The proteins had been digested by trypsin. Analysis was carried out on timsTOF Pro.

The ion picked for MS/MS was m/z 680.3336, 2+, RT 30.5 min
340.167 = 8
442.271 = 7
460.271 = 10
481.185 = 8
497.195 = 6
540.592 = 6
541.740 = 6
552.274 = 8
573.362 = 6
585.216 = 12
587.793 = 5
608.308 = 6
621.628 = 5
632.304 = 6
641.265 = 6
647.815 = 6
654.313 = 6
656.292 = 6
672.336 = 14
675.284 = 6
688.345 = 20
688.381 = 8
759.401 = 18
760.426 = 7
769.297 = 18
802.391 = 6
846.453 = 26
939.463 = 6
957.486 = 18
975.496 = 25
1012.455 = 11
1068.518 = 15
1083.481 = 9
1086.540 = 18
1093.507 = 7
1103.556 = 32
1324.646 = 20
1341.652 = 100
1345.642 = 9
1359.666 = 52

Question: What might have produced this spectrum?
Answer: QQQESADIEALK
Estimated confidence: 99%
Close rivals: nothing close

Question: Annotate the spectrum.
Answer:
1359.666	precursor
1103.556	y10
846.453	y8
975.496	y9
1086.540	y10-NH3
769.297	b7-H2O
957.486	y9-H2O
460.271	y4
552.274	y10²⁺
688.381	y6
442.271	y4-H2O
573.362	y5
497.195	b4-NH3

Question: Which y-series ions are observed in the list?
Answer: y4, y5, y6, y8, y9 and y10.

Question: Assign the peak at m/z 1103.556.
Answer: Ion y10 is the peak at m/z 1103.556: the last 10 residues (QESADIEALK), charge 1+.